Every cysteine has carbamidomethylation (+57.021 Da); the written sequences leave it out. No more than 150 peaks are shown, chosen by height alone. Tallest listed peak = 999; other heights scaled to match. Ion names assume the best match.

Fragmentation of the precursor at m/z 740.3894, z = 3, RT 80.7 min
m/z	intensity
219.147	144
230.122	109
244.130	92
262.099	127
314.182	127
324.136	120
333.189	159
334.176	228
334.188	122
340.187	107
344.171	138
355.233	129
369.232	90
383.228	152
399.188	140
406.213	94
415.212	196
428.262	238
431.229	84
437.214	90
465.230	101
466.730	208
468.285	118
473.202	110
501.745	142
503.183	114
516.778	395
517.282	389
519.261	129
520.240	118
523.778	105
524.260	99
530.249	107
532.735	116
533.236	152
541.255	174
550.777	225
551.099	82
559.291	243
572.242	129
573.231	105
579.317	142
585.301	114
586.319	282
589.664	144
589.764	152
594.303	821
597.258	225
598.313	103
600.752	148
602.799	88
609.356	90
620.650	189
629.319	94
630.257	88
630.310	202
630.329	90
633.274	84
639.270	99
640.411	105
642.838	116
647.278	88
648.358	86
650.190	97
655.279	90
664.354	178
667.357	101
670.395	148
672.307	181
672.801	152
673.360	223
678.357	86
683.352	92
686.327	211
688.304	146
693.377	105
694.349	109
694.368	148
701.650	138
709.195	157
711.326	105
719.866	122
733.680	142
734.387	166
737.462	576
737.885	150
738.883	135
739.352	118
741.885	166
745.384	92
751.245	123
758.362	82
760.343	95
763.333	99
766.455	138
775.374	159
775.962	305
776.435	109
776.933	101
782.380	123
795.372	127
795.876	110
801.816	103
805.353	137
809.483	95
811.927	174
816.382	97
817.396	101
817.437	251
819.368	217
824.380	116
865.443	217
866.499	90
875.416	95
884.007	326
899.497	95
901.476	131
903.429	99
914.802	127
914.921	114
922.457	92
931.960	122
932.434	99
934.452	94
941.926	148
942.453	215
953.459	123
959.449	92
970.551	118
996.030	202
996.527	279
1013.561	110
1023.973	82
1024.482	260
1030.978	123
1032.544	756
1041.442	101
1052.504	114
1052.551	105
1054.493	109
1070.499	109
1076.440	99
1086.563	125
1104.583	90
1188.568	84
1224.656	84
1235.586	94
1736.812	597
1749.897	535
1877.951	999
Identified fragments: y2 at 333.189; y4 at 594.303; y5 at 693.377; y8 at 1032.544; y8^2 at 516.778; y11^2 at 673.360; y12^2 at 737.885; y14 at 1749.897; y15 at 1877.951; y16^2 at 996.030; y17^2 at 1052.551; b5 at 598.313; b6 at 745.384; b11^2 at 642.838; y9-NH3 at 1086.563; y11-H2O^2 at 664.354; b10-H2O^2 at 585.301; precursor-H2O^3 at 734.387; internal NKA at 314.182; internal PEI at 340.187; internal LLQ at 355.233; internal QQFE at 533.236; internal PEIVF at 586.319; y8^2 M+1 at 517.282; y16^2 M+1 at 996.527
What it could be: {"DLLQQFENKAPEIVFNWK": "99%"}
Modified residues: none
Chemical formula: C104H155N25O29
Calculated monoisotopic mass: 2218.1423 Da
Precursor error: +1.9 ppm
Share of listed intensity explained: 28%
Cleavages seen: 12 of 17
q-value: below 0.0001
Measured neutral mass: 2218.146 Da

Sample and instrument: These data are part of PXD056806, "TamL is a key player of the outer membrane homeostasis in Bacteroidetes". The sample material stems from Flavobacterium johnsoniae. Conditions of this sample: medium: CYE medium. The digestion used trypsin. Instrument of acquisition: timsTOF Pro.